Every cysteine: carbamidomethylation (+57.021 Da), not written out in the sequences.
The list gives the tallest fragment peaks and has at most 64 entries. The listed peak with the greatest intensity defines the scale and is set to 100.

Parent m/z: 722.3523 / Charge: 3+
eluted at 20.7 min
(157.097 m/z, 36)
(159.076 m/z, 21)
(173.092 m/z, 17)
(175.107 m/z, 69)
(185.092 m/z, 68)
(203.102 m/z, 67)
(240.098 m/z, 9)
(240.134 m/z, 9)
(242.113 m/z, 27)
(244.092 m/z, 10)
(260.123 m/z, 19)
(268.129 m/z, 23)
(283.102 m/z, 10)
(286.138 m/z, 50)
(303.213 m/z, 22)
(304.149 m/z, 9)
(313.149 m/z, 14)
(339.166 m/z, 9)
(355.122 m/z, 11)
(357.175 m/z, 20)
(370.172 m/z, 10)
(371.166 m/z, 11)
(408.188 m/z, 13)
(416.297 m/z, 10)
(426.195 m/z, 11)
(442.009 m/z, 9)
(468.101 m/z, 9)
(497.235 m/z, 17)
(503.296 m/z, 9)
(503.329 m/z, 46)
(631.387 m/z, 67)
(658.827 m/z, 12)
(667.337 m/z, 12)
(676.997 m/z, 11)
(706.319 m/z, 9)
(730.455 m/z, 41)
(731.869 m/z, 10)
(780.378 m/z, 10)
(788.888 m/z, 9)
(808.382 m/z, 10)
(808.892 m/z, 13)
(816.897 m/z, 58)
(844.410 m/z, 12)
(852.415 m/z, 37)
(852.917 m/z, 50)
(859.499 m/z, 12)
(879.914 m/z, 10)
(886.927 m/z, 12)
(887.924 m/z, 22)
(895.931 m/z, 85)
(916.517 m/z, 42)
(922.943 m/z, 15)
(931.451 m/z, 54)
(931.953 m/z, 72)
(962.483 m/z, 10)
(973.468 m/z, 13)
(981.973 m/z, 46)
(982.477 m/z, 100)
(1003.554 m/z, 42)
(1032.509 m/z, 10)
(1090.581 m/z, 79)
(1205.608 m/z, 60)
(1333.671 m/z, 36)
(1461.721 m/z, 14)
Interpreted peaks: 159.076: int. AS, 173.092: int. TA, 175.107: a2, 185.092: b2-H2O, 203.102: b2, 242.113: int. TAS-H2O, 244.092: int. QD, 260.123: int. TAS, 286.138: b3-H2O, 303.213: y2, 304.149: b3, 357.175: b4-H2O, 371.166: int. NQQ, 416.297: y3, 503.329: y4, 631.387: y5, 658.827: y12-NH3++, 667.337: y12++, 730.455: y6, 808.382: y15-NH3++, 816.897: y15++, 852.415: y16++, 852.917: y16++ isotope, 859.499: y7, 886.927: y17-H2O++, 895.931: y17++, 916.517: y8, 922.943: y18-NH3++, 931.451: y18++, 931.953: y18++ isotope, 973.468: y19-NH3++, 981.973: y19++, 982.477: y19++ isotope, 1003.554: y9, 1090.581: y10, 1205.608: y11, 1333.671: y12, 1461.721: y13
Peptide call: TTTASAGNQQDSSGEVQSLRK [0.99]
Modifications: none | Theoretical neutral mass: 2164.0356 Da | Precursor error: -0.3 ppm | Intensity explained: 82% | Protein's organism: Sparus aurata | Neutral mass: 2164.035 Da | Order taken from the database: G7-N8, R20-K21

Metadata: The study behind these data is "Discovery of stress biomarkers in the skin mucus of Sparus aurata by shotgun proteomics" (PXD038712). Organism of origin: Sparus aurata. Sample details: material: skin mucus; treatment: hypoxia. Digestion was done with trypsin. Acquired on Q Exactive.